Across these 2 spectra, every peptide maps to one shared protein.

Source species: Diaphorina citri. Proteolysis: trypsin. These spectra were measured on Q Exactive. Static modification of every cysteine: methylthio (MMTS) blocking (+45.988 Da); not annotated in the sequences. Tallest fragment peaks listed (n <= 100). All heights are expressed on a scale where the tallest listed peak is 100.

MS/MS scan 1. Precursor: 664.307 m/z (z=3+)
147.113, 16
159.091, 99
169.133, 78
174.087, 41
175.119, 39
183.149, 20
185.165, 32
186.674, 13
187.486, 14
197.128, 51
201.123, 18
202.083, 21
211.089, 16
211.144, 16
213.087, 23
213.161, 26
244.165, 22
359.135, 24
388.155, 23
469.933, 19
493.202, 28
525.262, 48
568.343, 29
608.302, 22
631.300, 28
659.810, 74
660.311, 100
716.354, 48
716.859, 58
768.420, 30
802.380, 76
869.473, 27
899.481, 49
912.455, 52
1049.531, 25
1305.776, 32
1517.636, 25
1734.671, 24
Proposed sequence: NSWGDIGPDHGYFQIER
Reliability: 99%
Also possible: none
Interpreted peaks:
y11++ iso1: 660.311
Imm-W: 159.091
y14++: 802.380
y11++: 659.810
y12++ iso1: 716.859
y7+: 912.455
y12++: 716.354
y8++: 525.262
a2+: 174.087
y1+: 175.119
y10++: 631.300
internal WGD: 359.135
internal PD: 213.087
b2+: 202.083

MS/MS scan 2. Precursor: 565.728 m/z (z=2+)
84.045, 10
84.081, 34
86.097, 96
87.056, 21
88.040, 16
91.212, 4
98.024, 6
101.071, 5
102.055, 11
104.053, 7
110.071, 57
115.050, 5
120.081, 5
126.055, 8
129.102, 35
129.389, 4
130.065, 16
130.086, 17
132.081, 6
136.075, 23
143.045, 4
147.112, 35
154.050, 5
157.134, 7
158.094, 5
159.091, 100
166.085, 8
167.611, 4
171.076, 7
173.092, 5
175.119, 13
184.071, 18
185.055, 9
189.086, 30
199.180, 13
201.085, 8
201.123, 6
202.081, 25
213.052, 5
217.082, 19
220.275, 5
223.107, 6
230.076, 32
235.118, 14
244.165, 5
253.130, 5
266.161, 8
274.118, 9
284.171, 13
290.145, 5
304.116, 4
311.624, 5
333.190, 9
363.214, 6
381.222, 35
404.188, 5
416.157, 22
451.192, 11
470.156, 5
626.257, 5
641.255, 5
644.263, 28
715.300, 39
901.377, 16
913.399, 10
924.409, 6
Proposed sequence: NDWACNPHK
Reliability: 99%
Also possible: none
Interpreted peaks:
Imm-W: 159.091
Imm-H: 110.071
y6+: 715.300
y1-H2O+: 129.102
y1+: 147.112
y3+: 381.222
Imm-K-NH3: 84.081
b2+: 230.076
y5+: 644.263
a2+: 202.081
b3+: 416.157
a1+: 87.056
y1-NH3+: 130.086
Imm-D: 88.040
y7+: 901.377
internal PH: 235.118
y2+: 284.171
y7++: 451.192
y2-H2O+: 266.161
y3-H2O+: 363.214
b2-NH3+: 213.052

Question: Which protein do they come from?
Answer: Cathepsin L1-like (LOC103517125, A0A1S3DF42).

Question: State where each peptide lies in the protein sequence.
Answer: NDWACNPHK (284-292), NSWGDIGPDHGYFQIER (315-331).

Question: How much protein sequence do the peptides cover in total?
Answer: 7% coverage, from 26 of 348 residues.